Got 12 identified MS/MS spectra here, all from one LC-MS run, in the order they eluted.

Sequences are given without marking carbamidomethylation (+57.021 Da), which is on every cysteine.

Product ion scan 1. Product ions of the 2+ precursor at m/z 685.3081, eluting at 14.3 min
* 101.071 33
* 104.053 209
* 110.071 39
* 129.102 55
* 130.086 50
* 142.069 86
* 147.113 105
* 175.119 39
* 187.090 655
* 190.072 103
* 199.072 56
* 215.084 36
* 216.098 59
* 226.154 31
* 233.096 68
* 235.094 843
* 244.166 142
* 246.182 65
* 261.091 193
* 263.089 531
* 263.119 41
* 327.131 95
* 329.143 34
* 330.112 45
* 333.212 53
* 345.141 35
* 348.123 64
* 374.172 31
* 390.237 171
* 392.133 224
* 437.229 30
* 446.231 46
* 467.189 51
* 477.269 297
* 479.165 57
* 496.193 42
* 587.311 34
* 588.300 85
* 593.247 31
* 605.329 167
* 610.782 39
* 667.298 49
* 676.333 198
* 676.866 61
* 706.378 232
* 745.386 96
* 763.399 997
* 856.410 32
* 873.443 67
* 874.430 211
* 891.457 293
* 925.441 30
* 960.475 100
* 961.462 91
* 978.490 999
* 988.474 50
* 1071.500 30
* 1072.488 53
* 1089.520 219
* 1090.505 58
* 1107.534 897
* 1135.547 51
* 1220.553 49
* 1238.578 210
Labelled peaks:
101.071 → Q immonium
104.053 → M immonium
129.102 → y1-H2O
130.086 → y1-NH3
147.113 → y1
216.098 → int. SQ
233.096 → int. ME-CO
235.094 → a2
246.182 → y2
261.091 → int. ME
263.089 → b2
327.131 → int. ESQ-H2O
330.112 → int. MES-H2O
333.212 → y3
345.141 → int. ESQ
348.123 → int. MES
374.172 → int. SQGT
390.237 → y4
392.133 → b3
437.229 → y9-H2O++
446.231 → y9++
477.269 → y5
479.165 → b4
587.311 → y6-H2O
588.300 → y6-NH3
605.329 → y6
610.782 → y12-H2O++
706.378 → y7
745.386 → y8-H2O
763.399 → y8
873.443 → y9-H2O
874.430 → y9-NH3
891.457 → y9
960.475 → y10-H2O
961.462 → y10-NH3
978.490 → y10
1089.520 → y11-H2O
1090.505 → y11-NH3
1107.534 → y11
1220.553 → y12-H2O
1238.578 → y12
Sequences that fit: {"MMESQGTQSGSVK": "99%"}
Theoretical neutral mass: 1368.6014 Da | Error: +0.2 ppm | Taxon: Toxoplasma gondii | Measured neutral mass: 1368.602 Da

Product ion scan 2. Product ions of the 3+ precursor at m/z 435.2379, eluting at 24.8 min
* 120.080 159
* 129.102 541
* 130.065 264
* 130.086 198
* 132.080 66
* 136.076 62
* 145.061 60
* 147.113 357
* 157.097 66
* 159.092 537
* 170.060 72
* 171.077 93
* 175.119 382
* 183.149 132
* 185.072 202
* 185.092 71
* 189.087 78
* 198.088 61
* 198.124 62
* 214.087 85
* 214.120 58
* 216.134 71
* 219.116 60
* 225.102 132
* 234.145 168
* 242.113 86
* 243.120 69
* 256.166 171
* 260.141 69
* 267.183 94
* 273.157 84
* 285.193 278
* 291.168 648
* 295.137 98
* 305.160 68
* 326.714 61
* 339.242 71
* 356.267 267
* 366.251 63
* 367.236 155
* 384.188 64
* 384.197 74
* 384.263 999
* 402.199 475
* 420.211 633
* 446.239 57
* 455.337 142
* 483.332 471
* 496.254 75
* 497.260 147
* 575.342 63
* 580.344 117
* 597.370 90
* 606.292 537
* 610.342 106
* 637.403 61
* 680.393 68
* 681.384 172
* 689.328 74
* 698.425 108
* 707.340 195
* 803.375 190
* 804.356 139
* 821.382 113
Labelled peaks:
129.102 → y1-H2O
130.086 → y1-NH3
145.061 → int. GS
147.113 → y1
157.097 → int. GV
159.092 → W immonium
214.120 → int. VN
216.134 → y2-H2O
234.145 → y2
256.166 → int. GVV
267.183 → b3-H2O
273.157 → y3-H2O
285.193 → b3
291.168 → y3
295.137 → y5-NH3++
356.267 → a4
366.251 → b4-H2O
367.236 → b4-NH3
384.263 → b4
402.199 → y4-H2O
420.211 → y4
455.337 → a5
483.332 → b5
580.344 → b6-NH3
597.370 → b6
606.292 → y5
689.328 → y6-H2O
698.425 → b7
707.340 → y6
803.375 → y7-H2O
804.356 → y7-NH3
821.382 → y7
Sequences that fit: {"KGVVVNTWEGSK": "99%"}
Theoretical neutral mass: 1302.6932 Da | Error: -1.0 ppm | Taxon: Toxoplasma gondii | Measured neutral mass: 1302.692 Da

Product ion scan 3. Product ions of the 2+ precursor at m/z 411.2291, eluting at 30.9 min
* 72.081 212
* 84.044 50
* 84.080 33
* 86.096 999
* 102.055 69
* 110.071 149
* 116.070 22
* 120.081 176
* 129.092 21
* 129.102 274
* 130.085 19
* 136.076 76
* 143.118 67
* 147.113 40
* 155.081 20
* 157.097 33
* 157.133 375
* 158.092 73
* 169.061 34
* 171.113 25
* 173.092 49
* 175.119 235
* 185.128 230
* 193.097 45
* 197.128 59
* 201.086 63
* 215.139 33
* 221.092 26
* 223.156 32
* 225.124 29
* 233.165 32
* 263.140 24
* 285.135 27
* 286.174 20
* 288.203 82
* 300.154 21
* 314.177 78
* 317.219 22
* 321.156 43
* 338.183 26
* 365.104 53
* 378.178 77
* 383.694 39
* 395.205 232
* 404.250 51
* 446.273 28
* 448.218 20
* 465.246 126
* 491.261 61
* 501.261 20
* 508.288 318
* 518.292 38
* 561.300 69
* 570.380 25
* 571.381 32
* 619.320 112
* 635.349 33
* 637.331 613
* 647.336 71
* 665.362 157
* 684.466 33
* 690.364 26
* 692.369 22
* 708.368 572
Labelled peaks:
84.044 → E-H2O immonium
86.096 → L/I immonium
102.055 → E immonium
136.076 → Y immonium
143.118 → int. LG-CO
157.133 → a2
158.092 → y1-NH3
171.113 → int. LG
173.092 → int. AE-CO
175.119 → y1
185.128 → b2
193.097 → int. GY-CO
201.086 → int. AE
221.092 → int. GY
286.174 → a3
300.154 → int. ELG
321.156 → y2-NH3
338.183 → y2
378.178 → y3-NH3
395.205 → y3
491.261 → y4-NH3
508.288 → y4
619.320 → y5-H2O
637.331 → y5
647.336 → b6
690.364 → y6-H2O
708.368 → y6
Sequences that fit: {"LAELGYR": "99%"}
Theoretical neutral mass: 820.4443 Da | Error: -0.8 ppm | Taxon: Toxoplasma gondii | Measured neutral mass: 820.444 Da

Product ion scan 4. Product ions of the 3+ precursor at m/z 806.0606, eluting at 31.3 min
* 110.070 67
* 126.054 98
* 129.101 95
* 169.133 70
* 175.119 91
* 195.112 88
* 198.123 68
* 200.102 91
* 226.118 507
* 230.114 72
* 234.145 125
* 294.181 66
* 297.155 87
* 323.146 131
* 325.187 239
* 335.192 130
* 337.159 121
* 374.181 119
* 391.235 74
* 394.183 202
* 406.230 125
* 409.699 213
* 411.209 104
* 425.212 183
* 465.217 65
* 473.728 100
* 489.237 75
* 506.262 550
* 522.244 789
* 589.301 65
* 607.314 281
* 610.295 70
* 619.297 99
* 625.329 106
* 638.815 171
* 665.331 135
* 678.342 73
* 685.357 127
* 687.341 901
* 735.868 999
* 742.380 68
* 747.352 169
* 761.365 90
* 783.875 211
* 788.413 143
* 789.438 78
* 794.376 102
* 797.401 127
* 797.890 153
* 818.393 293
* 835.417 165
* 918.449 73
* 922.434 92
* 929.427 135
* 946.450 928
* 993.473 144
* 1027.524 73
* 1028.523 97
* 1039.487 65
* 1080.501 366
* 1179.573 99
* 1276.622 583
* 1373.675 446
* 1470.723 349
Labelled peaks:
110.070 → H immonium
129.101 → y1-H2O
195.112 → int. PP
198.123 → int. QP-CO
200.102 → int. AQ
226.118 → int. QP
234.145 → y2
294.181 → int. PPV
297.155 → int. AQP
323.146 → b3
335.192 → y3
374.181 → b7++
391.235 → int. PPPV
394.183 → b4
406.230 → y4
409.699 → b8++
425.212 → int. AQPQ
465.217 → b9-NH3++
473.728 → b9++
522.244 → b5
610.295 → b12-H2O++
619.297 → b6
638.815 → y12++
665.331 → y6
678.342 → y13-H2O++
687.341 → y13++
735.868 → y14++
747.352 → b7
794.376 → y7
818.393 → b8
835.417 → y16++
922.434 → y8
929.427 → b9-NH3
946.450 → b9
993.473 → y9
1080.501 → y10
1179.573 → y11
1276.622 → y12
1373.675 → y13
1470.723 → y14
Sequences that fit: {"GQHAQPQAQPPPVSAQECVATSK": "99%"}
Theoretical neutral mass: 2415.1601 Da | Error: -0.1 ppm | Taxon: Toxoplasma gondii | Measured neutral mass: 2415.160 Da

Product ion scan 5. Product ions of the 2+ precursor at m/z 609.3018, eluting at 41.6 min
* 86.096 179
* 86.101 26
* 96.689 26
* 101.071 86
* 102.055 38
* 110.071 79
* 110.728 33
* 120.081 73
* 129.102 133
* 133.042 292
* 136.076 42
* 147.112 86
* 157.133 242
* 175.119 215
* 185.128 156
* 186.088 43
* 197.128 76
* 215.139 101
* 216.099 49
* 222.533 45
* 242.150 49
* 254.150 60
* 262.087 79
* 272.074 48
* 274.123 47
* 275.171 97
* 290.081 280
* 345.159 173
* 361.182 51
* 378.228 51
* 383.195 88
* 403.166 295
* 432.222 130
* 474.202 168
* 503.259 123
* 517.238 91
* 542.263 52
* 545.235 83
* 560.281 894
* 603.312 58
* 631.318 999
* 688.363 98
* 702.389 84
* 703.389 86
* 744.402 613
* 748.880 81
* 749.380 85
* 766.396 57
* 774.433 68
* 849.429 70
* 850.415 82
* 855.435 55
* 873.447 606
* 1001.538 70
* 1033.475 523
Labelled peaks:
86.096 → L/I immonium
102.055 → E immonium
133.042 → C(cam) immonium
157.133 → a2
175.119 → y1
185.128 → b2
242.150 → int. LAG
262.087 → int. CE-CO
274.123 → int. LC
290.081 → int. CE
345.159 → b3
361.182 → y3
403.166 → int. LCE
432.222 → y4
474.202 → b4
503.259 → y5
517.238 → y10++
542.263 → y6-H2O
560.281 → y6
631.318 → y7
744.402 → y8
855.435 → y9-H2O
873.447 → y9
1033.475 → y10
Sequences that fit: {"ALCELAGAAADR": "99%"}
Theoretical neutral mass: 1216.5870 Da | Error: +1.7 ppm | Taxon: Toxoplasma gondii | Measured neutral mass: 1216.589 Da

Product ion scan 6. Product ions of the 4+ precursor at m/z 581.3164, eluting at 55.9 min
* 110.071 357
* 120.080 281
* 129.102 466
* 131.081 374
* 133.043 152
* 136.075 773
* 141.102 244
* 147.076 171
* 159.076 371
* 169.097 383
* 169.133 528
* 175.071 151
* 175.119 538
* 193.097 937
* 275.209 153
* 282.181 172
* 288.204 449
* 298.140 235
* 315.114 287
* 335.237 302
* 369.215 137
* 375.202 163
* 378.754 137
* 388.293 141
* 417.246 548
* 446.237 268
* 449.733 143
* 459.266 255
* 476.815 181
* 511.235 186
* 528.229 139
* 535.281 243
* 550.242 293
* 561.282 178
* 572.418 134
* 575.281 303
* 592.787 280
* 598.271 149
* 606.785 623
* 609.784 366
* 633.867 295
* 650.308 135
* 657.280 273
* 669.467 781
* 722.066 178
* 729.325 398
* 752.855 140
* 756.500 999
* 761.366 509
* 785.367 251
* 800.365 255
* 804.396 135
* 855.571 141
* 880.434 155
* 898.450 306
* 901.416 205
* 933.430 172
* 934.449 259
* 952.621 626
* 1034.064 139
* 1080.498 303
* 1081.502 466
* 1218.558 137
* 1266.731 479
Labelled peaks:
129.102 → y1-H2O
131.081 → a2
133.043 → C(cam) immonium
159.076 → b2
275.209 → y2
282.181 → int. PAL
298.140 → int. PAE
315.114 → int. PGC
335.237 → y6++
369.215 → int. SPAL
378.754 → y7++
388.293 → y3
476.815 → y9++
511.235 → int. PGCPV
528.229 → int. PAETE
572.418 → y5
598.271 → int. PGCPVS
633.867 → y12++
669.467 → y6
722.066 → y20+++
756.500 → y7
855.571 → y8
952.621 → y9
1034.064 → y19++
1266.731 → y12
Sequences that fit: {"ASPAETEEKIPGCPVSPALLKK": "90%"}
Theoretical neutral mass: 2321.2301 Da | Error: +2.8 ppm | Taxon: Toxoplasma gondii | Measured neutral mass: 2321.236 Da

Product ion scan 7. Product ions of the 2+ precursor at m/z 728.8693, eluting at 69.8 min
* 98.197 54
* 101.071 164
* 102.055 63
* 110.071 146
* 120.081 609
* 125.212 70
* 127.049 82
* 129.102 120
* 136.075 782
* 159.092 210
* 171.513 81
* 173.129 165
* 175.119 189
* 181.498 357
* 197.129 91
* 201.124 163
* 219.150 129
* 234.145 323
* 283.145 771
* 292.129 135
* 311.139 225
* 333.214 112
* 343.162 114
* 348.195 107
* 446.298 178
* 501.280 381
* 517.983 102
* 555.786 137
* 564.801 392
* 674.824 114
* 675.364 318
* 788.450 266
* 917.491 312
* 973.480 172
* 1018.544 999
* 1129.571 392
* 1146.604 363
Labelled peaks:
101.071 → Q immonium
102.055 → E immonium
120.081 → F immonium
129.102 → y1-H2O
136.075 → Y immonium
234.145 → y2
283.145 → a2
292.129 → int. YQ
311.139 → b2
333.214 → y3
343.162 → int. IND
446.298 → y4
564.801 → y10-H2O++
675.364 → y6
788.450 → y7
917.491 → y8
1018.544 → y9
1129.571 → y10-NH3
1146.604 → y10
Sequences that fit: {"FYQTEINDLVSK": "99%"}
Theoretical neutral mass: 1455.7246 Da | Error: -0.4 ppm | Taxon: Toxoplasma gondii | Measured neutral mass: 1455.724 Da

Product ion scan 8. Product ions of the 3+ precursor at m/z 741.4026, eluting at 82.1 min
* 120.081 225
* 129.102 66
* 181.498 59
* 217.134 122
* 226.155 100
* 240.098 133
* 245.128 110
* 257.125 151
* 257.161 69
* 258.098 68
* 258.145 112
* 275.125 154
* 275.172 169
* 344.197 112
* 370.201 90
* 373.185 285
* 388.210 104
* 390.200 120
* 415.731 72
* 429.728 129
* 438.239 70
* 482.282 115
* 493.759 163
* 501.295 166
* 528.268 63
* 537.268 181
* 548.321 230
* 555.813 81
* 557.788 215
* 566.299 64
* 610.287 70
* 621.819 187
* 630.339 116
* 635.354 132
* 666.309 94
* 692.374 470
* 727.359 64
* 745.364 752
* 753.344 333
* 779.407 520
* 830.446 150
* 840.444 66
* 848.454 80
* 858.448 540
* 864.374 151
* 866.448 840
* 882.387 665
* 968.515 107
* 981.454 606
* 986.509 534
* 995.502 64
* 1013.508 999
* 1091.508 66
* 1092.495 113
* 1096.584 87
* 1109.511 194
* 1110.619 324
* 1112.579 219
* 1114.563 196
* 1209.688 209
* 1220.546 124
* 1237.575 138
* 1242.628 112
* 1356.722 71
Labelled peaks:
120.081 → F immonium
344.197 → int. PFV
482.282 → b9++
528.268 → int. PVTTE
548.321 → y4
555.813 → b10++
621.819 → y11-NH3++
635.354 → y5
692.374 → y6
779.407 → y7
866.448 → y8
995.502 → y9-H2O
1013.508 → y9
1110.619 → b10
1112.579 → y10
1209.688 → b11
1242.628 → y11-NH3
Sequences that fit: {"LPKPVTTEPFVFSSGSPYIR": "90%"}
Theoretical neutral mass: 2221.1783 Da | Error: +3.4 ppm | Taxon: Toxoplasma gondii | Measured neutral mass: 2221.186 Da
Another precursor seems to contribute: HHLIEDLQQQVESEFDQK/3 at m/z 741.70, with b2 275.125, y2 275.172, b3 388.210, y3 390.200, b4 501.295, y4 537.268, b5 630.339, y5 666.309, b6 745.364, y6 753.344, b7 858.448, y7 882.387, y8 981.454, b8 986.509, y9 1109.511, b9 1114.563, y10 1237.575

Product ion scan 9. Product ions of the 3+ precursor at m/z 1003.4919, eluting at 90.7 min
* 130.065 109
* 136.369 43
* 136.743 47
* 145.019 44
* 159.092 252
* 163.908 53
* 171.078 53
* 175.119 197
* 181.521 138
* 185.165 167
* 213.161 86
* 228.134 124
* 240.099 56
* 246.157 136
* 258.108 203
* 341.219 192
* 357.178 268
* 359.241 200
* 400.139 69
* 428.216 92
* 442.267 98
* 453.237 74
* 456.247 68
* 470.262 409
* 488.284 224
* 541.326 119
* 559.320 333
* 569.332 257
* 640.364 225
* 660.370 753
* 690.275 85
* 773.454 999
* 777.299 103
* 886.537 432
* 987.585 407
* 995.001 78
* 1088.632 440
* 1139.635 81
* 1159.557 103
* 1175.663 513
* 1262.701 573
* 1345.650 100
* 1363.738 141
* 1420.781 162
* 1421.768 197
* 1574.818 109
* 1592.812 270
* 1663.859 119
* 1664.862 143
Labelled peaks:
159.092 → W immonium
175.119 → y1
185.165 → a2
213.161 → b2
228.134 → int. VQ
240.099 → int. QE-H2O
246.157 → y2
258.108 → int. QE
341.219 → b3
357.178 → int. VQE
359.241 → y3
428.216 → int. QEVA
442.267 → a4
453.237 → b4-NH3
456.247 → int. VQEV
470.262 → b4
488.284 → y4
559.320 → y5
569.332 → b5
640.364 → b6
660.370 → y6
773.454 → y7
886.537 → y8
987.585 → y9
1088.632 → y10
1159.557 → b11
1175.663 → y11
1262.701 → y12
1345.650 → b12
1363.738 → y13
1420.781 → y14
1574.818 → y16-H2O
1592.812 → y16
1663.859 → y17
1664.862 → y17 isotope
Sequences that fit: {"LVQEVASTSDEWAGDGTSSTTILTAEIAR": "99%"}
Theoretical neutral mass: 3007.4622 Da | Error: -2.8 ppm | Taxon: Toxoplasma gondii | Measured neutral mass: 3007.454 Da

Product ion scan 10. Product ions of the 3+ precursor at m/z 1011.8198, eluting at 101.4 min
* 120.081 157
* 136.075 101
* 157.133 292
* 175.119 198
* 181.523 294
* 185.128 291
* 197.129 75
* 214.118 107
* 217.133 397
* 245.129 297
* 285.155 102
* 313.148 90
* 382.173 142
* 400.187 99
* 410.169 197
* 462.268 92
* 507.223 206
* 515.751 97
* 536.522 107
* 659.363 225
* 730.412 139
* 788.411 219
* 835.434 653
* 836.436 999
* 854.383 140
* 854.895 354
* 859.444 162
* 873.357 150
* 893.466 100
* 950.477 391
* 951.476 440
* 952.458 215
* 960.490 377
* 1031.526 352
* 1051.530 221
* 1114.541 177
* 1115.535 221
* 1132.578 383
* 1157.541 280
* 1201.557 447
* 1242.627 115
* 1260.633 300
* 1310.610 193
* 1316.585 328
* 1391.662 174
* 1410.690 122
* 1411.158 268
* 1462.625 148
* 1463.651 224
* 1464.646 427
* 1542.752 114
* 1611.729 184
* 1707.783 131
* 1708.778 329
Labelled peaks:
120.081 → F immonium
136.075 → Y immonium
175.119 → y1
214.118 → b3
285.155 → b4
659.363 → y6
788.411 → y7
859.444 → y8
960.490 → y9
1031.526 → y10
1115.535 → y11-NH3
1132.578 → y11
1157.541 → b11
1201.557 → y22++
1242.627 → y12-H2O
1260.633 → y12
1310.610 → y24++
1391.662 → y13
1410.690 → y26++
Sequences that fit: {"AAAAEAFPHYQPVMSAMQTATAEAGLWGR": "99%"}
Theoretical neutral mass: 3032.4273 Da | Error: +3.4 ppm | Taxon: Toxoplasma gondii | Measured neutral mass: 3032.438 Da

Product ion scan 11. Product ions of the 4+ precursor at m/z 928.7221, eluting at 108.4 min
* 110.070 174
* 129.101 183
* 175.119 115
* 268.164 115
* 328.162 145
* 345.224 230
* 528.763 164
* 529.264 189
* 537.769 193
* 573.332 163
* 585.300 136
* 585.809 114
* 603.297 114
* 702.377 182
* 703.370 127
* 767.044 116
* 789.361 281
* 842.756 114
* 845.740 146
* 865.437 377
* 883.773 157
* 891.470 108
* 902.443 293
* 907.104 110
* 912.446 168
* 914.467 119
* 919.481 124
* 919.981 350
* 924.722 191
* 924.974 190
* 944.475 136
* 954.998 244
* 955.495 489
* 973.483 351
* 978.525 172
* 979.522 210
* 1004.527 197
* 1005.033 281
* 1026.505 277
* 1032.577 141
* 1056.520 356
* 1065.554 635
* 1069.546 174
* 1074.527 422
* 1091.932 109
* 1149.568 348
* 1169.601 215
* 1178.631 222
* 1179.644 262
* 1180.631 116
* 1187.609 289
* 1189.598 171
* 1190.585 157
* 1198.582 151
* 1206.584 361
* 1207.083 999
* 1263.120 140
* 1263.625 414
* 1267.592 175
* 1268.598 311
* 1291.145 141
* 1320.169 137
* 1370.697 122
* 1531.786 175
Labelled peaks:
110.070 → H immonium
175.119 → y1
345.224 → y3
528.763 → b10-H2O++
529.264 → b10-H2O++ isotope
537.769 → b10++
573.332 → y5
585.300 → b11-H2O++
702.377 → y6
789.361 → b7
865.437 → y7
902.443 → b8
919.481 → y16++
954.998 → y17++
955.495 → y17++ isotope
973.483 → b9
978.525 → y8
979.522 → y8 isotope
1004.527 → y18++
1005.033 → y18++ isotope
1056.520 → b10-H2O
1065.554 → y9
1074.527 → b10
1169.601 → b11-H2O
1178.631 → y10
1179.644 → y10 isotope
1187.609 → b11
1206.584 → y21++
1207.083 → y21++ isotope
1263.120 → y22++
1263.625 → y22++ isotope
1267.592 → b23++
Sequences that fit: {"KAETETELATLIDCEVAGHLSQHLSLYELDVAR": "99%"}
Theoretical neutral mass: 3710.8462 Da | Error: +3.5 ppm | Taxon: Toxoplasma gondii | Measured neutral mass: 3710.859 Da

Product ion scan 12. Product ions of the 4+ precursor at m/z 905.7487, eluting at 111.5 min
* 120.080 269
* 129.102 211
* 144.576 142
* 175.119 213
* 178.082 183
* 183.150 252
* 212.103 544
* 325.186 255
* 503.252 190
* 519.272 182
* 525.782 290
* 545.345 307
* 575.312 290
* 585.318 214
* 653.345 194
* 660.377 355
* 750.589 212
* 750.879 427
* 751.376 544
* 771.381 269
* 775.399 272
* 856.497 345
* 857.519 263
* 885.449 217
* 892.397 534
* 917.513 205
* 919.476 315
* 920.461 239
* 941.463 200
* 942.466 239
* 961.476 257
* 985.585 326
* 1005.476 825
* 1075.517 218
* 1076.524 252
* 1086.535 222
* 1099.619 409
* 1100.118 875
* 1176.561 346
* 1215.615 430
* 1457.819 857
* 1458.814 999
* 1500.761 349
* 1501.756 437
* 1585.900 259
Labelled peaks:
120.080 → F immonium
175.119 → y1
525.782 → b10++
545.345 → y5
575.312 → b11++
653.345 → b13-H2O++
857.519 → y9
919.476 → b9-H2O
920.461 → b9-NH3
985.585 → y11
1099.619 → y22++
1100.118 → y22++ isotope
1457.819 → y15
1458.814 → y15 isotope
1585.900 → y16
Sequences that fit: {"DKHDASLLGLVSSVPDSSILKPEFVGAGAALVAVTR": "90%"}
Theoretical neutral mass: 3618.9621 Da | Error: +1.0 ppm | Taxon: Toxoplasma gondii | Measured neutral mass: 3618.966 Da

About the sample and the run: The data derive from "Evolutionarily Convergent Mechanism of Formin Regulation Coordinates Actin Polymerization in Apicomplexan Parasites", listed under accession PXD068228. The sample analysed here came from Toxoplasma gondii ME49. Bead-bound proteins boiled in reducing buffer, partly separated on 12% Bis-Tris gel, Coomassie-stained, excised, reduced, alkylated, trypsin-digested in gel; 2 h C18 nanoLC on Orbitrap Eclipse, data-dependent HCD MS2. Sample details: strain: ME49; extract: in-gel tryptic digest. The protein sample was treated with trypsin for digestion. Measured on Orbitrap Eclipse.